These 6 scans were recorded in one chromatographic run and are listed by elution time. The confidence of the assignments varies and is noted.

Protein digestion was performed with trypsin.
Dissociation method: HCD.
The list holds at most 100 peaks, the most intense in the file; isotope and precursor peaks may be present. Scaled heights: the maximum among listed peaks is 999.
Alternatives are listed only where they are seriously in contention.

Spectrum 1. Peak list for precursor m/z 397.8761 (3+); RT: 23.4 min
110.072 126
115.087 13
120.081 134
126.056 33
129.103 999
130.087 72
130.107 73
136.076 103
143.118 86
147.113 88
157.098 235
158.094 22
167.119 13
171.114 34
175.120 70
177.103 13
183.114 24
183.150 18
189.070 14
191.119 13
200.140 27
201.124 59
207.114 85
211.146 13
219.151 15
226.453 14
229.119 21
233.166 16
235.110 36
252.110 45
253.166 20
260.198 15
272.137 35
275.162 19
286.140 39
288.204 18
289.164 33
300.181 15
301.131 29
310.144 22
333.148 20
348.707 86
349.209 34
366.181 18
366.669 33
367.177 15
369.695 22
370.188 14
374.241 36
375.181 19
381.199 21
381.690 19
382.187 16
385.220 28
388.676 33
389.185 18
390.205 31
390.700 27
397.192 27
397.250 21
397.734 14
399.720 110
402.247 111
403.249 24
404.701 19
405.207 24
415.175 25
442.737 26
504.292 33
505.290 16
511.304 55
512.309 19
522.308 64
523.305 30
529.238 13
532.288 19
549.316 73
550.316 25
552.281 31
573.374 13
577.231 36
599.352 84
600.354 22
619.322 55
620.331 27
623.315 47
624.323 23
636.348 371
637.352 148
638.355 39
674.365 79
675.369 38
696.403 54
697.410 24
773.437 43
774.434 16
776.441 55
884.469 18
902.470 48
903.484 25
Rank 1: not identified
Neutral mass: 1190.606 Da

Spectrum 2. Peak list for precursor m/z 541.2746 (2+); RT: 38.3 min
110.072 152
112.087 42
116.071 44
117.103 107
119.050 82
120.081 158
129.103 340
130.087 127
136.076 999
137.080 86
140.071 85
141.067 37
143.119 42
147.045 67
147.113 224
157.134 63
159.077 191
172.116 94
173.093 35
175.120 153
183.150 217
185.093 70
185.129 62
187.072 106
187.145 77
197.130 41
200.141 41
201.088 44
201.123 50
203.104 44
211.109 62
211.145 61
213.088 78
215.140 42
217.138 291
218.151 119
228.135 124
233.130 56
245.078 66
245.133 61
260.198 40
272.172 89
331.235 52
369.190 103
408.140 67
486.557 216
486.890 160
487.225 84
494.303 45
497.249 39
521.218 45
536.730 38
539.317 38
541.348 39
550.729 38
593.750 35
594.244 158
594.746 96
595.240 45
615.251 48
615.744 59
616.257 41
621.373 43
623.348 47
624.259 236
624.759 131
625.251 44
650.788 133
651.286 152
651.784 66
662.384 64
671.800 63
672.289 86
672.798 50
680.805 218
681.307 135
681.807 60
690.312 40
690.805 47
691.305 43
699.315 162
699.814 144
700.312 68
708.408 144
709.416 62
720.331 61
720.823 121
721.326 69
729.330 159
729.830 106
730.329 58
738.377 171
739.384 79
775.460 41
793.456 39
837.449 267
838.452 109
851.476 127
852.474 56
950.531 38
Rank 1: ETLDEYLAK
Estimated probability: 95%
Precursor error: +0.7 ppm
Bonds covered: 6 of 8
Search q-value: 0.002
Neutral mass: 1080.535 Da
Identified fragments:
| m/z | ion |
|---|---|
| 136.076 | Y immonium |
| 129.103 | y1-H2O |
| 147.113 | y1 |
| 738.377 | y6 |
| 130.087 | y1-NH3 |
| 218.151 | y2 |
| 137.080 | Y immonium iso1 |
| 739.384 | y6 iso1 |
| 213.088 | b2-H2O |
| 331.235 | y3 |
| 201.123 | y2-NH3 |
| 623.348 | y5 |
| 494.303 | y4 |
| 203.104 | a2 |
| 200.141 | y2-H2O |

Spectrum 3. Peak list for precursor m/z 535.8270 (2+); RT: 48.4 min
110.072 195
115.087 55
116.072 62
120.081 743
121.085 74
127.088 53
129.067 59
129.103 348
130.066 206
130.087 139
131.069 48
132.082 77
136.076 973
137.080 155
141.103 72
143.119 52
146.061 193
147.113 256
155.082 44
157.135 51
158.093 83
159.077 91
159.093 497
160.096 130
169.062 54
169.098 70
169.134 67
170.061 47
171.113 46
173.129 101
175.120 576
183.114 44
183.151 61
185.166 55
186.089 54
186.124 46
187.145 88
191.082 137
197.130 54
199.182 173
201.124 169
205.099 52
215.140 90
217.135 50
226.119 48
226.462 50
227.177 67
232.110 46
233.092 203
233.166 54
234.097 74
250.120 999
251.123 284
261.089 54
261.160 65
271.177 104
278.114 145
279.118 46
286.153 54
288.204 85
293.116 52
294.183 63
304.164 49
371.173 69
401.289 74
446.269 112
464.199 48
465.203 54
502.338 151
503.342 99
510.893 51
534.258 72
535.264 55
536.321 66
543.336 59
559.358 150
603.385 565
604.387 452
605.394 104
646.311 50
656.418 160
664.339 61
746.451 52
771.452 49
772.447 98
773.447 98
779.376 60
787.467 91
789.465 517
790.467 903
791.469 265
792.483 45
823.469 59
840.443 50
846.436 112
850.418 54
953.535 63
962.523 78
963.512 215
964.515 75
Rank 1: unidentified
Neutral mass: 1069.639 Da

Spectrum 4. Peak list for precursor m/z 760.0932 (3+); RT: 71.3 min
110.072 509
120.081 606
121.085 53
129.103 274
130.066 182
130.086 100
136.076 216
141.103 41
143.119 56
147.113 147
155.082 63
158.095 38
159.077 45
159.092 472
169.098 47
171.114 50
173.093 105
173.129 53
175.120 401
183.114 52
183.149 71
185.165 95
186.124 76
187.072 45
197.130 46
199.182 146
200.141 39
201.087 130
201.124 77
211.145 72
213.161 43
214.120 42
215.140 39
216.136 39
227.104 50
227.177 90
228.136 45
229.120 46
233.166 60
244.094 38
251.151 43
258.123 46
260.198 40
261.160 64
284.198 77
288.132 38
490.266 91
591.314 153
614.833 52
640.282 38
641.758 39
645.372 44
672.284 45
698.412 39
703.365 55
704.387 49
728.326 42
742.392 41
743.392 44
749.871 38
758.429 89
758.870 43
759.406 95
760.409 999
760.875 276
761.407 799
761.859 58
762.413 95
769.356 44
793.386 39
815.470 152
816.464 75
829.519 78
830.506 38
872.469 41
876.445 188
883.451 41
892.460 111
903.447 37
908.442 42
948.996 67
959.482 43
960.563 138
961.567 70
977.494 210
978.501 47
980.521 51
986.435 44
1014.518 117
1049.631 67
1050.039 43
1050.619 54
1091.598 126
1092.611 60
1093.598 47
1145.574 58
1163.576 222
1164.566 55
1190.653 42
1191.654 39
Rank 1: not identified
Neutral mass: 2277.258 Da

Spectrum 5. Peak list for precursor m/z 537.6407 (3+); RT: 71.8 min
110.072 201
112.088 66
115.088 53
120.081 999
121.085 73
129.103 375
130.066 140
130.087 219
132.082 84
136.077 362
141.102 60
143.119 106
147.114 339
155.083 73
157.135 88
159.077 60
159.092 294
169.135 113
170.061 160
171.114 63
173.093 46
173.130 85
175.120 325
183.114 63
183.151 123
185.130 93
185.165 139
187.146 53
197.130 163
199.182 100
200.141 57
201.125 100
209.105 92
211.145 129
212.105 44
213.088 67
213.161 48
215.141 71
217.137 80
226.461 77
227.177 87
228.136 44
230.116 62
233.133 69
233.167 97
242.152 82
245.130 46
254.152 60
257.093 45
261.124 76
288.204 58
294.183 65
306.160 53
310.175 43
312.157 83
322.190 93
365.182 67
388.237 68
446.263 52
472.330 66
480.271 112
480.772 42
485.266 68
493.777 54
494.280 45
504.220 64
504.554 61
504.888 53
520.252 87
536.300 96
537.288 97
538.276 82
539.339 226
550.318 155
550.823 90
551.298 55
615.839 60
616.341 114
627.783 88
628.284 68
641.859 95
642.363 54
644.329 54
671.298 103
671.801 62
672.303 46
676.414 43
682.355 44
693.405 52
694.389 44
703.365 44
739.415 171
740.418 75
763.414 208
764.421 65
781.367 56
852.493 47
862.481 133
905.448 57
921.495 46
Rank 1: no confident match
Neutral mass: 1609.900 Da

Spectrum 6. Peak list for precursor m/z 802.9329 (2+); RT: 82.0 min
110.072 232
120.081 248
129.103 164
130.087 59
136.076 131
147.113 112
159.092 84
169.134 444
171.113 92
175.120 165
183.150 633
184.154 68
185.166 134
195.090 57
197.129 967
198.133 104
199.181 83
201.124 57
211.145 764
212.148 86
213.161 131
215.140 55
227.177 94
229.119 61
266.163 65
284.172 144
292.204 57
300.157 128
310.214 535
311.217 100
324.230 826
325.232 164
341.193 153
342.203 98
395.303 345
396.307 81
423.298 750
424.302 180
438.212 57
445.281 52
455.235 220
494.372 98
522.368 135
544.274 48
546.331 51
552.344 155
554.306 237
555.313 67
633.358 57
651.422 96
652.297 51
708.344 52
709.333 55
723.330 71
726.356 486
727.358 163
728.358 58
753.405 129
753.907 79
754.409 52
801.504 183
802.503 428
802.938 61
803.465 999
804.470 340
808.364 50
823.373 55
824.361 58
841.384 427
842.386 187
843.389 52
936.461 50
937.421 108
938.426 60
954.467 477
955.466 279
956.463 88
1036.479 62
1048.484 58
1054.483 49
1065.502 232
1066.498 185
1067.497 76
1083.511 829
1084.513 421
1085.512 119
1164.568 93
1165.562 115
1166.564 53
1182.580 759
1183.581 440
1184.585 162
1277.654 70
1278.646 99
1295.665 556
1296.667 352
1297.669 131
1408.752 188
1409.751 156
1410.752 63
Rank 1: VPIIVGWSNSYIEK
Estimated probability: 80%
Neutral mass: 1603.851 Da
Identified fragments:
| m/z | ion |
|---|---|
| 197.129 | b2 |
| 1083.511 | y9 |
| 324.230 | int(PII) |
| 211.145 | int(PI) |
| 1182.580 | y10 |
| 423.298 | b4 |
| 183.150 | int(PI-CO) |
| 1295.665 | y11 |
| 310.214 | b3 |
| 169.134 | a2 |
| 1183.581 | y10 iso1 |
| 1084.513 | y9 iso1 |
| 1296.667 | y11 iso1 |
| 395.303 | a4 |
| 1065.502 | y9-H2O |
| 1408.752 | y12 |
| 1066.498 | y9-H2O iso1 |
| 424.302 | b4 iso1 |
| 325.232 | int(PII) iso1 |
| 129.103 | y1-H2O |
| 1184.585 | y10 iso2 |
| 1409.751 | y12 iso1 |
| 522.368 | b5 |
| 185.166 | int(IV-CO) |
| 136.076 | Y immonium |
| 213.161 | int(IV) |
| 1297.669 | y11 iso2 |
| 753.405 | y13²⁺ |
| 1085.512 | y9 iso2 |
| 1165.562 | y10-NH3 |
| 147.113 | y1 |
| 198.133 | b2 iso1 |
| 311.217 | b3 iso1 |
| 1278.646 | y11-NH3 |
| 494.372 | a5 |
| 227.177 | int(II) |
| 1164.568 | y10-H2O |
| 212.148 | int(PI) iso1 |
| 159.092 | W immonium |
| 199.181 | int(II-CO) |
| 396.307 | a4 iso1 |
| 753.907 | y13²⁺ iso1 |
| 1067.497 | y9-H2O iso2 |
| 1277.654 | y11-H2O |
| 184.154 | int(PI-CO) iso1 |
| 1410.752 | y12 iso2 |
| 802.938 | precursor²⁺ |
| 130.087 | y1-NH3 |
| 292.204 | b3-H2O |
| 1166.564 | y10-NH3 iso1 |
| 754.409 | y13²⁺ iso2 |